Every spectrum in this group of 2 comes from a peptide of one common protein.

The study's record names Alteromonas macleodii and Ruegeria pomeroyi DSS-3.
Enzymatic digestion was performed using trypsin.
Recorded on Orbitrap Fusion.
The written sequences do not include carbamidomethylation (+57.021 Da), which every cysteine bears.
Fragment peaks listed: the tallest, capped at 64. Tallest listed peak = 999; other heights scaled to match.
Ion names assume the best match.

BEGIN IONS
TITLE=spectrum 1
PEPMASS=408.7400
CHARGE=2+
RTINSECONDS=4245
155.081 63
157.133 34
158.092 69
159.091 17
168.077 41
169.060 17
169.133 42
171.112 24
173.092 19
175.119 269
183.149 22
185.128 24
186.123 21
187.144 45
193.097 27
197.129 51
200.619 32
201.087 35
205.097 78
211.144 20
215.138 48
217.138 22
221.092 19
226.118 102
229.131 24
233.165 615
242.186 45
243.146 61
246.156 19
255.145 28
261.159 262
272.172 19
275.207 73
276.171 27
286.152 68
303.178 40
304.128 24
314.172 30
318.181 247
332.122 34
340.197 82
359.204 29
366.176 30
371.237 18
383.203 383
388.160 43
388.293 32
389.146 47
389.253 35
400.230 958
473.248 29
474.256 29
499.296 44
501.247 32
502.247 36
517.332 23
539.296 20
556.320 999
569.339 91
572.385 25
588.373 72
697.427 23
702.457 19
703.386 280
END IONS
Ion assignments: 556.320 (y6); 400.230 (y4); 233.165 (a2); 383.203 (y4-NH3); 703.386 (y7); 175.119 (y1); 261.159 (b2); 318.181 (b3); 226.118 (int PGA); 205.097 (int FG); 158.092 (y1-NH3); 286.152 (y3-NH3); 155.081 (int PG); 243.146 (b2-H2O); 197.129 (int VP); 499.296 (y5); 169.133 (int VP-CO); 303.178 (y3); 200.619 (y4++); 229.131 (y2-NH3); 539.296 (y6-NH3); 246.156 (y2)
Peptide matches:
#1 LFGVPGAR: 99%

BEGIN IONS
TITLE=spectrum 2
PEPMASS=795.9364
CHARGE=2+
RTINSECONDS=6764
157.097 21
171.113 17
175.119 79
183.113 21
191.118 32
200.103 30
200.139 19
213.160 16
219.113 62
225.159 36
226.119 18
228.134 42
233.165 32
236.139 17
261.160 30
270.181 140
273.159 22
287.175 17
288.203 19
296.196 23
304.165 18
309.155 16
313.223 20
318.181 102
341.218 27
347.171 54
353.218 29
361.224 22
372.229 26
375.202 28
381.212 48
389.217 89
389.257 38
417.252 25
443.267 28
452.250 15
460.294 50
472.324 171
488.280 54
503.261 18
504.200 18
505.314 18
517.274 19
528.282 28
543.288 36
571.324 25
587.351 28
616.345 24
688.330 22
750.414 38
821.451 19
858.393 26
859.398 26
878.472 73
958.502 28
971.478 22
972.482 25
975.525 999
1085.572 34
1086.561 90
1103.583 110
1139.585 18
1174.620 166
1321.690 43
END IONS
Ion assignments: 975.525 (y9); 472.324 (y4); 1174.620 (y11); 270.181 (b3); 1103.583 (y10); 318.181 (int GLF); 1086.561 (y10-NH3); 389.217 (int GLFA); 175.119 (y1); 878.472 (y8); 219.113 (int FA); 347.171 (int FAQ); 1321.690 (y12); 750.414 (y6); 389.257 (a4); 543.288 (y10-H2O++); 1085.572 (y10-H2O); 191.118 (int FA-CO); 233.165 (int LF-CO); 200.103 (int AQ); 261.160 (int LF); 958.502 (y9-NH3); 587.351 (y5); 417.252 (b4); 616.345 (b6); 157.097 (b2); 288.203 (y2); 821.451 (y7); 226.119 (int QP); 171.113 (int GL)
Peptide matches:
#1 VGLFAQPGAYDALIR: 99%

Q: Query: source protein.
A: Catalase (SPO2184, Q5LRE6, Ruegeria pomeroyi).

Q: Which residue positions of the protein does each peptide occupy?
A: VGLFAQPGAYDALIR (68-82), LFGVPGAR (105-112).

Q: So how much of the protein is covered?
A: Of the 350 residues in the protein, the peptides cover 23, or 7%.